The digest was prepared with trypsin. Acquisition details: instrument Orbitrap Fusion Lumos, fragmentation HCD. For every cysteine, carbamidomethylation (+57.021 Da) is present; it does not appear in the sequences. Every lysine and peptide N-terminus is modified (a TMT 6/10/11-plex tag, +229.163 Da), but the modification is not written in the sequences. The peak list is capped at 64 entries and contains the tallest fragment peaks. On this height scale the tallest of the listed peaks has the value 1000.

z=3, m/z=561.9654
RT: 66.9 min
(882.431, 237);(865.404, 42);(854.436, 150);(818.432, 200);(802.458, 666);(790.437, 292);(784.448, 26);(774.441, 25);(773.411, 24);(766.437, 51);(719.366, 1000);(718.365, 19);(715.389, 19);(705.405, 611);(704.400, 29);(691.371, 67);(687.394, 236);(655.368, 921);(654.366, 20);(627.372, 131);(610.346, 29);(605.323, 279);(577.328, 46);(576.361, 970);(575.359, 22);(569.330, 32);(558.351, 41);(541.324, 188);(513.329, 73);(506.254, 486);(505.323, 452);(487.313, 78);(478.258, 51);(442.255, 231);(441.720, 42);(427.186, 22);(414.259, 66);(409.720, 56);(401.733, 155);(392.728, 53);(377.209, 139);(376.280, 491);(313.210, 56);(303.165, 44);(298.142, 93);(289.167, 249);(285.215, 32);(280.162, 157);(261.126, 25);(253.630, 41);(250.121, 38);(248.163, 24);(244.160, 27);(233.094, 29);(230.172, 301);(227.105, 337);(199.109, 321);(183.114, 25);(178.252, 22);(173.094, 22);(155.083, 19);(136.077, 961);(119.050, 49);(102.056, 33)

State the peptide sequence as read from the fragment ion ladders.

The neutral mass calculated from the precursor m/z 561.9654 and charge 3+ is 1682.874 Da.

Start at 19.018 (water plus a proton) and follow the y series from the C-terminus:
y1 376.280: +357.262 = K(+229.16)
y2 505.323: +129.043 = E
y3 576.361: +71.038 = A
y4 705.405: +129.044 = E
y5 802.458: +97.053 = P
From the final y ion to the full peptide (MH+): 881.42 = a gap of unknown composition

Start at 1.007 (a proton) and follow the b series from the N-terminus:
b1 377.209: +376.202 = M(+15.99) with the terminal +229.16
b2 506.254: +129.045 = E
b3 605.323: +99.069 = V
b4 719.366: +114.043 = N
b5 882.431: +163.065 = Y

The matched sequence, M(+15.99)EVNYPEAEK, has a theoretical mass of 1682.859 Da.

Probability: 99%
Labelled peaks:
y1	376.280
y2	505.323
y3	576.361
y4	705.405
y5	802.458
y5(2+)	401.733
b1	377.209
b2	506.254
b3	605.323
b4	719.366
b5	882.431
y2-H2O	487.313
y2-H2O(2+)	244.160
y3-H2O	558.351
y4-H2O	687.394
y5-H2O	784.448
y5-H2O(2+)	392.728
b2-CH4SO	442.255
b3-CH4SO	541.324
b4-CH4SO	655.368
b5-CH4SO	818.432
b5-NH3	865.404
a2	478.258
a3	577.328
a4	691.371
a5	854.436
internal-PE-CO	199.109
internal-PE	227.105
internal-YP	261.126
internal-PEA	298.142
internal-PEAE	427.186
immonium E	102.056
immonium Y	136.077
whole tag	230.172